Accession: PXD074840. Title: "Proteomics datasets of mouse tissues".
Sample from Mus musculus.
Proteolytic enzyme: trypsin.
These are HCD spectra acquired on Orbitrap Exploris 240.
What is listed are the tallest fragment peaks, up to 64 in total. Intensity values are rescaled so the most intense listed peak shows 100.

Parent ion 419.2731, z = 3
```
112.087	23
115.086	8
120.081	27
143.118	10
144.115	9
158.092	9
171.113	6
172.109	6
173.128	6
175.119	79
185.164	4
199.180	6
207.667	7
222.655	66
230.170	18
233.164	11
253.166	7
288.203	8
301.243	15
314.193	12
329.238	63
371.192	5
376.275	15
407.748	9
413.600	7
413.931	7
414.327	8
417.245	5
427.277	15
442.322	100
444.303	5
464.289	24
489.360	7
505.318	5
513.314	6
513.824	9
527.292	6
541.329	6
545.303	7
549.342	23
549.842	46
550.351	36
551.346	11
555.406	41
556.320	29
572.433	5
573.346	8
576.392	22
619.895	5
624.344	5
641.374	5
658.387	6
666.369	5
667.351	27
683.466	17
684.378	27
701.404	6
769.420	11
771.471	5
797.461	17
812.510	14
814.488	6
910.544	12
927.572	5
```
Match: (tmt)-VILQELRR, probability 99%
Modified residues: a TMT 6/10/11-plex tag on the N-terminus
Monoisotopic mass: 1254.7975 Da
Share of listed intensity explained: 63%
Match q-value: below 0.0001
Precursor neutral mass: 1254.797 Da
Residues whose order the peaks leave open: L6-R7
Peak annotations:
imm R-NH3	112.087
y1-NH3	158.092
y1	175.119
y3²⁺	222.655
cleaved tag	230.170
a1	301.243
y2-NH3	314.193
b1	329.238
int LQE	371.192
y6²⁺	407.748
parent-NH3³⁺	413.600
parent-NH3³⁺ iso1	413.931
a2	414.327
y3-NH3	427.277
b2	442.322
y3	444.303
y7²⁺	464.289
int QELR	527.292
b3	555.406
y4-NH3	556.320
y4	573.346
b4	683.466
y5-NH3	684.378
y5	701.404
y6-NH3	797.461
b5	812.510
y6	814.488
y7-NH3	910.544
y7	927.572